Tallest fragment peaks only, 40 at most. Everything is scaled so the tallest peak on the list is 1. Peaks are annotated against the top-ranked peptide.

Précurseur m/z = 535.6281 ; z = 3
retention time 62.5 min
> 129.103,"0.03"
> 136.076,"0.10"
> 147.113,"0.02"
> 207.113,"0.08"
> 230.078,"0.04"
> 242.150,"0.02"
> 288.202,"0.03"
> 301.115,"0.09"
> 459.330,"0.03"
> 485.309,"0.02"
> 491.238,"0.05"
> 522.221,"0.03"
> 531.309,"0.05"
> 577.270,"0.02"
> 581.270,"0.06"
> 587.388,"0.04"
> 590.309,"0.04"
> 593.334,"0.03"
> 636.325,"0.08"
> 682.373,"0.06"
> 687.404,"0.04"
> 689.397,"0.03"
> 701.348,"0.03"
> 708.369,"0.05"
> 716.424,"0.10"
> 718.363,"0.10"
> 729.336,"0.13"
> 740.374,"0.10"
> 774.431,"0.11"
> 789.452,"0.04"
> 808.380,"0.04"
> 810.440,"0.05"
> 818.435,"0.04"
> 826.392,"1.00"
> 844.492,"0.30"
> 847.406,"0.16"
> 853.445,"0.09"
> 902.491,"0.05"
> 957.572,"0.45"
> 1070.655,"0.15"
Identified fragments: 129.103 y1-H2O, 136.076 imm. Y, 147.113 y1, 207.113 a2, 301.115 internal NDA, 459.330 y4, 587.388 y5, 716.424 y6, 844.492 y7, 957.572 y8, 1070.655 y9
Top candidate: AYNDALIQEQALKK
Confidence: very strong, 99%
Monoisotopic mass: 1603.8570 Da | Precursor error: +3.4 ppm | Cleavages seen: 7 of 13 | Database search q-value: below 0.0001 | Precursor neutral mass: 1603.862 Da | Residues whose order the peaks leave open: A1-A5, A11-K13

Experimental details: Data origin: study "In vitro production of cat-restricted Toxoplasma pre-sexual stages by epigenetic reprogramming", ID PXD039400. Species in the dataset: Homo sapiens and Toxoplasma gondii RH. Recorded for this sample: strain: RH AP2XII-1 mAID / AP2XI-2 mAID; material: infected human foreskin fibroblast cells; genotype: AP2XII-1 and AP2XI-2 conditional double knockdown (auxin-inducible degron); treatment: indole-3-acetic acid (AP2 depletion); time: 48 h; medium: DMEM with 10% fetal bovine serum. Proteolytic enzyme: trypsin. Analysis was carried out on Q Exactive HF.